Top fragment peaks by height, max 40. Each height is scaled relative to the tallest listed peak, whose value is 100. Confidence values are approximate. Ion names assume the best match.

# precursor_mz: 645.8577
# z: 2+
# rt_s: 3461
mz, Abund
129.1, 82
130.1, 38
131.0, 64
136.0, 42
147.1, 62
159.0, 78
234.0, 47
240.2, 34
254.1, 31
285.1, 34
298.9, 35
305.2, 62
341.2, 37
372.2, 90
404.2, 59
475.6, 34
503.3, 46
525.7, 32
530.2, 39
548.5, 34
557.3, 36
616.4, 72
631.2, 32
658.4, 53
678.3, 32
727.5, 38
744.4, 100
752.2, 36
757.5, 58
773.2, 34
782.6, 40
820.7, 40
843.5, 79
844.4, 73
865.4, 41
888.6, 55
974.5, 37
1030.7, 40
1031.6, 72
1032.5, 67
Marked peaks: y1 +K at 147.1, y2 +S at 234.0, y3 +A at 305.2, y4 +V at 404.2, y5 +V at 503.3, y6 +L at 616.4, y7 +Q at 744.4, y8 +V at 843.5, y9 +M at 974.5, y10 +G at 1031.6, b2 +SA at 159.0, a2 at 131.0
ID: SATGMVQLVVASK, confident, 99%
Mods: none; Elemental formula: C55H99N15O18S; Precursor error: -0.4 ppm; Explained intensity: 39%; Protein: PDZ domain-containing protein 2 (Pdzd2, E9Q1M1); Position in protein: 406-418; Measured neutral mass: 1289.701 Da; Order taken from the database: S1-A2

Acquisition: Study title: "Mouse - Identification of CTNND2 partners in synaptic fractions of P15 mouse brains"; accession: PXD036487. Species: Mus musculus. The protease used was trypsin. Peptides were fragmented with HCD and the spectra were recorded on Orbitrap Fusion. Fragment masses are of low resolution, good to about 0.5 m/z.